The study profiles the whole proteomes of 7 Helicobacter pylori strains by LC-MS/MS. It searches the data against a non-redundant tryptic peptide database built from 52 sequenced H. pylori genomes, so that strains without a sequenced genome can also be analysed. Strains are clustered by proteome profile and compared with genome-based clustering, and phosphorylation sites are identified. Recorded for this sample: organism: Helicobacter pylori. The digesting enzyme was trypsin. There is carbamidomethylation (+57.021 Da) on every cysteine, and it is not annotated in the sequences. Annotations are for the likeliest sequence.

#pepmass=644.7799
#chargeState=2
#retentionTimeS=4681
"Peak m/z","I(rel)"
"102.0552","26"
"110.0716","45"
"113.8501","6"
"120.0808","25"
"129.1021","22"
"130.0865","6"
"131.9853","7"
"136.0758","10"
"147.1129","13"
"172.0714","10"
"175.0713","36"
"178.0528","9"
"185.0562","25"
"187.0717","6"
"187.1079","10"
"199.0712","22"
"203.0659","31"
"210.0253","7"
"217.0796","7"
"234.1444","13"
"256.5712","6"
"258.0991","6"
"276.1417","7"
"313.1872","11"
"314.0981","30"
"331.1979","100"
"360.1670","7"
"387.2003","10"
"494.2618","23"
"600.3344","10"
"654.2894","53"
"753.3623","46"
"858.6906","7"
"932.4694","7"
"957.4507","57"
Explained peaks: 147.1129 = y1, 234.1444 = y2, 331.1979 = y3, 494.2618 = y4, 654.2894 = y5, 753.3623 = y6, 957.4507 = y8, 203.0659 = b2, 129.1021 = y1-H2O, 130.0865 = y1-NH3, 313.1872 = y3-H2O, 185.0562 = b2-H2O, 314.0981 = b3-H2O, 175.0713 = a2, 187.0717 = EG internal, 102.0552 = Imm-E, 120.0808 = Imm-F, 136.0758 = Imm-Y
First choice: DSEGFVCYPSK
Reliability: near certain
Matched intensity: 75%; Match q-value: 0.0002; From protein: UDP-N-acetylmuramoylalanine--D-glutamate ligase (murD, A0AAE7AQX8); Residues: 39-49; Measured neutral mass: 1287.545 Da